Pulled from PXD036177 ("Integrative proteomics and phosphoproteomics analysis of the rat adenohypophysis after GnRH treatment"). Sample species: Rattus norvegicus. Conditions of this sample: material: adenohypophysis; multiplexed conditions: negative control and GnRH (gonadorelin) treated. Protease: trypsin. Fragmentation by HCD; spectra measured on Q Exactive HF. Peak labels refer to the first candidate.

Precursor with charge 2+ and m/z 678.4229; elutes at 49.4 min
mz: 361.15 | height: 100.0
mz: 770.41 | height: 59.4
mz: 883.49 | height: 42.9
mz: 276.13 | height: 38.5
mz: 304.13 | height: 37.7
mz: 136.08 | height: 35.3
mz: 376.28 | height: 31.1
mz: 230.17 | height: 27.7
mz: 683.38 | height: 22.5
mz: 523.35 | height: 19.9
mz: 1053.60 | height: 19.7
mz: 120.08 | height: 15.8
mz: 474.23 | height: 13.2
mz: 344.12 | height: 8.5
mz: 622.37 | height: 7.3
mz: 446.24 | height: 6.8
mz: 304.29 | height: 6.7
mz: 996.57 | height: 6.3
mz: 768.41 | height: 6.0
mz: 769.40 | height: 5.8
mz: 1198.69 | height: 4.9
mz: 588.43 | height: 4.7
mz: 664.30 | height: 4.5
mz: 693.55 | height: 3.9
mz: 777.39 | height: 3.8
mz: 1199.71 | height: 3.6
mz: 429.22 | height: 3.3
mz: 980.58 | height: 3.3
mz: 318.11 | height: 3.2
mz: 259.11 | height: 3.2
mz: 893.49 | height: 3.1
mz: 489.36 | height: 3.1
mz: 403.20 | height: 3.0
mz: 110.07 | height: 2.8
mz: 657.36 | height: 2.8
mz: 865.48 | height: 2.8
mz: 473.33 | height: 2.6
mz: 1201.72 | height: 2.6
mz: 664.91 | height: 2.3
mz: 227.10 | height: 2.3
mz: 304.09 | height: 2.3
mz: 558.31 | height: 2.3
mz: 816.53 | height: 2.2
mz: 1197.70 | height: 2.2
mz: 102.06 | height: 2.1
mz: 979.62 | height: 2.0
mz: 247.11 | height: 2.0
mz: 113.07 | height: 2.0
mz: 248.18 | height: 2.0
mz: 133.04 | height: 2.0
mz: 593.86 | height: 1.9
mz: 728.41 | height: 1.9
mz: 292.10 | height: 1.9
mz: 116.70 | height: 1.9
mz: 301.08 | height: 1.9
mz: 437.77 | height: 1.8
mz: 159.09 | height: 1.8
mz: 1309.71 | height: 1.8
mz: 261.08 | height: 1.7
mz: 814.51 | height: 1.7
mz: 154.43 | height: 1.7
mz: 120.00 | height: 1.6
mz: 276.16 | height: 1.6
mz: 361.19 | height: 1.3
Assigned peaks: 376.28: y(1) +K[TMT6plex]; 489.36: y(2) +L; 588.43: y(3) +V; 816.53: y(5) +LD; 979.62: y(6) +Y; 768.41: b(4); 980.58: b(6) +VL; 120.08: imm(F); 136.08: imm(Y); 230.17: cleaved tag
Top candidate: [TMT6plex]-FYLDVLK[TMT6plex] (confidence 95%)
Modified residues: a TMT 6/10/11-plex tag on the N-terminus and a TMT 6/10/11-plex tag on K7
Theoretical neutral mass: 1354.8266 Da
Explained intensity: 21%
Backbone bonds with an ion: 5 of 6
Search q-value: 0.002
From protein: Aldehyde oxidase 3 (Aox3, Q5QE80)
Taxon: Rattus norvegicus
Order taken from the database: L3-D4